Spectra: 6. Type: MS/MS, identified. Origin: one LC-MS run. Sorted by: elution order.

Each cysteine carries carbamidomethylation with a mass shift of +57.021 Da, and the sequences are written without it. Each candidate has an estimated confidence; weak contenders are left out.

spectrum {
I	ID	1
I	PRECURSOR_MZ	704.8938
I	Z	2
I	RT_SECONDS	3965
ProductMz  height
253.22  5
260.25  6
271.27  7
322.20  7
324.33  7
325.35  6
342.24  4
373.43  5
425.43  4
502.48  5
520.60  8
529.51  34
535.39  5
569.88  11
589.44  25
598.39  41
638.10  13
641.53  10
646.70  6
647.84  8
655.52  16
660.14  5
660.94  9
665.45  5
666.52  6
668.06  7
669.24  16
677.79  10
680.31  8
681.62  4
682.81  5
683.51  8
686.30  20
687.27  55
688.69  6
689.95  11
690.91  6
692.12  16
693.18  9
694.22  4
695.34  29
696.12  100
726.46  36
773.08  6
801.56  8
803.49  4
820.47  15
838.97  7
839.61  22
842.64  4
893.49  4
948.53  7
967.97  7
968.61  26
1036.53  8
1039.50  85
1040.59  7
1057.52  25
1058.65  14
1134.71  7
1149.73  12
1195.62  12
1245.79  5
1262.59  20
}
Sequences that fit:
* VNGVAELHSELIK | 99%
Intensity explained: 55%
Neutral mass: 1407.773 Da
Identified fragments: parent-H2O²⁺ 696.12, y9 1039.50, y11²⁺ 598.39, y6 726.46, y8 968.61, y5 589.44, y7 839.61, b12 1262.59, y12²⁺ 655.52, b8 820.47, b11 1149.73, y11 1195.62, y10²⁺ 569.88, b7 683.51, b10 1036.53, y9²⁺ 520.60, b3 271.27, y9 M+1 1040.59, b7-NH3 666.52, y2 260.25, b12-NH3 1245.79, b7-H2O 665.45, y4 502.48, b3-H2O 253.22, y3 373.43, a4 342.24, b8-NH3 803.49

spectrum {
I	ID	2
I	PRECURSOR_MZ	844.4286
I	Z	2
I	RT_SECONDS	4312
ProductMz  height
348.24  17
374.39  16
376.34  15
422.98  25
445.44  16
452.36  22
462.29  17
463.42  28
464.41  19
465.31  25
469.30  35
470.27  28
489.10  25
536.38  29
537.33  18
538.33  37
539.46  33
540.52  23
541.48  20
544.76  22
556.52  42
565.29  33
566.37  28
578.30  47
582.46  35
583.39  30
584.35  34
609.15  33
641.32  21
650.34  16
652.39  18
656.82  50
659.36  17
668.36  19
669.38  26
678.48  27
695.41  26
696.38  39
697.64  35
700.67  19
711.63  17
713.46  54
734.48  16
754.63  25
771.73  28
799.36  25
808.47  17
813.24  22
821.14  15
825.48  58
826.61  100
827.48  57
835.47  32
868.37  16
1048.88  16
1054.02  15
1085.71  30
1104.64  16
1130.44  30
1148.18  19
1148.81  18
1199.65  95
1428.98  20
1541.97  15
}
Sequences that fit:
* YVLLNCDDHQGLLK | 99%
Intensity explained: 23%
Neutral mass: 1686.843 Da
Identified fragments: y10 1199.65, y12²⁺ 713.46, y11²⁺ 656.82, parent-H2O²⁺ 835.47, y9 1085.71, b9 1130.44, y8²⁺ 463.42, y6-NH3 678.48, y6 695.41, a3 348.24, b3 376.34, b13 1541.97

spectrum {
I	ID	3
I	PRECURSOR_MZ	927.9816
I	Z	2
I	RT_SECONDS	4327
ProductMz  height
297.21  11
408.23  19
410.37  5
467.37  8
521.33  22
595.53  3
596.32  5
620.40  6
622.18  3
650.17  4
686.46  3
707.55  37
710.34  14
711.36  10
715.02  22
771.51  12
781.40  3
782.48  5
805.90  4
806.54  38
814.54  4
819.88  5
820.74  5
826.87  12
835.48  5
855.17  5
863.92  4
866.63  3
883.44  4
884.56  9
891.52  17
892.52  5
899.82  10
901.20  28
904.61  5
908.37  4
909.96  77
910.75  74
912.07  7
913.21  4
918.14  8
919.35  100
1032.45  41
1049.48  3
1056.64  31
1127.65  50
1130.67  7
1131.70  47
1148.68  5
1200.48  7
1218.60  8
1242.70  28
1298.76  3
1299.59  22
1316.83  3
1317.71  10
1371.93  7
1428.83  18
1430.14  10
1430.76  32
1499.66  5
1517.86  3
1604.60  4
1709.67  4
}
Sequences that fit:
* QGQLGEDAHIVSVISSSK | 99%
Intensity explained: 58%
Neutral mass: 1853.949 Da
Identified fragments: parent-H2O²⁺ 919.35, y11 1127.65, b10-NH3 1032.45, y8 806.54, y7 707.55, b14-NH3 1430.76, y10 1056.64, y12 1242.70, y14²⁺ 715.02, y5 521.33, y4 408.23, y14 1428.83, b7-H2O 710.34, y15²⁺ or a8 771.51, b3-NH3 297.21, b13-NH3 1317.71, b5-NH3 467.37, b12-NH3 1218.60, b11-H2O 1130.67, y6 620.40, b4-NH3 410.37, y16²⁺ 835.48, b11 1148.68, b8-NH3 782.48, b6-NH3 596.32, a9 908.37, y17²⁺ 863.92, b15-NH3 1517.86, b8-H2O 781.40, b10 1049.48, b13-H2O 1316.83, y13²⁺ 686.46

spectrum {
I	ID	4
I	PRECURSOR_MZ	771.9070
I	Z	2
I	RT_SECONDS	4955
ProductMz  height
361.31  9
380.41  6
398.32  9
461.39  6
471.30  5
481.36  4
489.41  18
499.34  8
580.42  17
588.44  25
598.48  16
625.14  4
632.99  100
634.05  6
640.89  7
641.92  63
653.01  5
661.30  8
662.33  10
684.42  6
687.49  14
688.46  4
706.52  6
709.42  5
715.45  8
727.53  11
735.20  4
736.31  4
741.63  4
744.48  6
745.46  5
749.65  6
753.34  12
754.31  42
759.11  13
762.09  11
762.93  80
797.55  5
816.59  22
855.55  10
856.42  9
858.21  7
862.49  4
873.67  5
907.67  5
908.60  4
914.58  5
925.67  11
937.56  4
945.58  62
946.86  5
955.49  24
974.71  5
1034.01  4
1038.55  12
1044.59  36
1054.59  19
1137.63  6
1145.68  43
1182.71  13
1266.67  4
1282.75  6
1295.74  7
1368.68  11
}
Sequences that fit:
* IFHTVEEVVQWR | 99%
Intensity explained: 70%
Neutral mass: 1541.799 Da
Identified fragments: y10-H2O²⁺ 632.99, parent-H2O²⁺ 762.93, y10²⁺ 641.92, y7 945.58, y9 1145.68, y8 1044.59, y4 588.44, b8 955.49, y6 816.59, b9 1054.59, y3 489.41, b5-H2O 580.42, b5 598.48, y5 687.49, b10 1182.71, b11 1368.68, b6 727.53, b3 398.32, y2 361.31, b4 499.34, y11²⁺ 715.45, y10 1282.75, b3-H2O 380.41, b6-H2O 709.42, b8-H2O 937.56, y5 M+1 688.46, b4-H2O 481.36

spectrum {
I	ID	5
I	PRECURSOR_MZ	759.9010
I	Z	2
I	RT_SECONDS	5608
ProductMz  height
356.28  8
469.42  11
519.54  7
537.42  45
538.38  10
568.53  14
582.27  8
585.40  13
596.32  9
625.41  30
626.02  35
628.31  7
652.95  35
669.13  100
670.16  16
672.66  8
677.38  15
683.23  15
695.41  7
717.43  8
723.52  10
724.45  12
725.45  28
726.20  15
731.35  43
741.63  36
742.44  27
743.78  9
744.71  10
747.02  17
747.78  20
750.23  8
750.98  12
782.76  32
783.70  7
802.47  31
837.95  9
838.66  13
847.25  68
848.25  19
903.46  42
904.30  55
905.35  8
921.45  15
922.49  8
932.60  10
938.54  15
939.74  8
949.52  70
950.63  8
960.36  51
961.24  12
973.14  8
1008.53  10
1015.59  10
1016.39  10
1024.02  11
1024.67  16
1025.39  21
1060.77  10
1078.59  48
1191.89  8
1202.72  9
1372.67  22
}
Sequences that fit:
* VDLLEFAYNHGIK | 99%
Intensity explained: 22%
Neutral mass: 1517.787 Da
Identified fragments: y8 949.52, y9 1078.59, y6 731.35, y11²⁺ 652.95, y7 802.47, b12 1372.67, parent-H2O²⁺ 750.98, y10²⁺ 596.32, b10 1202.72, b6 717.43, y8 M+1 950.63

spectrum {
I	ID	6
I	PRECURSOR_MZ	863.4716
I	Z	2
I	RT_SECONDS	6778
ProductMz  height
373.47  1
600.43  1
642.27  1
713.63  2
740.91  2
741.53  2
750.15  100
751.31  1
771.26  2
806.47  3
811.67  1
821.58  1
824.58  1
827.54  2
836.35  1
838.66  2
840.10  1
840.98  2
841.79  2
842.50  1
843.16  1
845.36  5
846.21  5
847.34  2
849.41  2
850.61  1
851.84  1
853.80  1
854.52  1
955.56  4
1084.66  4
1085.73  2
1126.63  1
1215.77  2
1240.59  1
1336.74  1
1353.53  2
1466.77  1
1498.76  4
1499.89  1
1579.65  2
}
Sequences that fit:
* NLPWMENQLNLLLK | 99%
Intensity explained: 72%
Neutral mass: 1724.929 Da
Identified fragments: y12²⁺ 750.15, y8 955.56, y12 1498.76, y9 1084.66, y13²⁺ 806.47, y10 1215.77, b11 1353.53, y7 841.79, y12-H2O²⁺ 740.91, y9 M+1 1085.73, y12 M+1 1499.89

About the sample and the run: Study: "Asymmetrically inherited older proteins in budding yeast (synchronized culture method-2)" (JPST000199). The sample was sourced from Saccharomyces cerevisiae. Experimental condition: run type: fraction series; material: mother cells; time: one synchronized cell cycle from virgin G1 cells; fraction: 9. Proteins were proteolysed with trypsin. Measured on LTQ Orbitrap. Fragments were measured at unit resolution, so match them within 0.5 m/z.